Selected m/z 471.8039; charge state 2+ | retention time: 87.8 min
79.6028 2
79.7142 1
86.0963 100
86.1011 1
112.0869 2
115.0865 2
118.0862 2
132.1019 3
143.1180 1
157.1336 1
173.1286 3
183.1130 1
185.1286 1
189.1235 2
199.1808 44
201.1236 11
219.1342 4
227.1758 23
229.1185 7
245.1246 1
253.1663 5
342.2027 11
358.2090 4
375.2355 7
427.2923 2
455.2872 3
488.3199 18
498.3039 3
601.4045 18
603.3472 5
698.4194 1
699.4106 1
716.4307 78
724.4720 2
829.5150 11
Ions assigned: y1 +L (132.1019); y2 +S (219.1342); y3 +R (375.2355); y4 +I (488.3199); y5 +I (601.4045); y6 +D (716.4307); y7 +L (829.5150); b2 +LL (227.1758); b3 +D (342.2027); b4 +I (455.2872); b6 +IR (724.4720); y2-H2O (201.1236); y3-NH3 (358.2090); y6-H2O (698.4194); y6-NH3 (699.4106); a2 (199.1808); a4 (427.2923); int LD (229.1185); int DIIR (498.3039); L/I immonium (86.0963); R-NH3 immonium (112.0869)
Possible identities:
1) LLDIIRSL (prob. 99%)
Modified residues: none
Chemical formula: C43H79N11O12
Monoisotopic mass: 941.5910 Da
Precursor error: +2.4 ppm
Share of listed intensity explained: 92%
Protein's organism: Homo sapiens
Order not shown by the fragments: none

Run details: The biological material was derived from Homo sapiens. Conditions of this sample: run type: fraction series; strain: SK-N-MC expressing HLA-A*02:01; material: cells; health: Ewing sarcoma; treatment: interferon gamma; dose: 100 IU/mL; time: 24 h; extract: HLA class I peptides (bb7.2 immunoprecipitation); fraction: 4. Prep note: protease digestion skipped. MS instrument: Orbitrap Fusion | fragmentation: HCD.